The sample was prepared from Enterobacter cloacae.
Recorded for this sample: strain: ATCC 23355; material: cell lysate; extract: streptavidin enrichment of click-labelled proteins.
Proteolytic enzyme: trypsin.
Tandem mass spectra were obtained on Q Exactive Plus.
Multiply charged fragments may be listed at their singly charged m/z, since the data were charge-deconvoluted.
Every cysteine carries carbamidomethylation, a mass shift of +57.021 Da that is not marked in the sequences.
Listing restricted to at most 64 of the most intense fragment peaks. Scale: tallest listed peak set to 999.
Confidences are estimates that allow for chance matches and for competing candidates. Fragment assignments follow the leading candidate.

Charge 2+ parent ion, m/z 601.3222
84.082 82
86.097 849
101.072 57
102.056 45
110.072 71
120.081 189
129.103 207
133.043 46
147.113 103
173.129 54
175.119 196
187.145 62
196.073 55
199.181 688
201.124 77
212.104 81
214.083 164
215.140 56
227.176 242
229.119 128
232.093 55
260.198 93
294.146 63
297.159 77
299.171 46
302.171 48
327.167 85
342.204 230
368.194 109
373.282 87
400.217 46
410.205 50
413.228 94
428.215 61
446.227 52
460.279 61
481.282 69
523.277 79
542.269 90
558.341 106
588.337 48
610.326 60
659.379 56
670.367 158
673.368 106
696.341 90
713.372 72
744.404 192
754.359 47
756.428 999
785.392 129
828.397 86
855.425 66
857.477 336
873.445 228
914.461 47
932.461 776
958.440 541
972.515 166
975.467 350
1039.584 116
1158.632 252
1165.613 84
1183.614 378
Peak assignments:
y1	147.113
y4	460.279
y5	588.337
y6	659.379
y7	756.428
y8	857.477
b3	232.093
b5	446.227
y1-H2O	129.103
y10-H2O	1039.584
b3-H2O	214.083
b4-H2O	327.167
b5-H2O	428.215
int PAQ	297.159
int SLT	302.171
int PAQA	368.194
int PAQAL	481.282
int PAQALE	610.326
imm. K-NH3	84.082
imm. L/I	86.097
imm. Q	101.072
imm. E	102.056
Peptide call: GSSLTPAQALEK
Confidence in the match: 98%
Bond coverage: 7 of 11; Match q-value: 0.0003; Protein: AMP nucleosidase (amn, A0ABD0BYE1); Residues: 5-16; Taxon: Enterobacter cloacae; Neutral mass: 1200.630 Da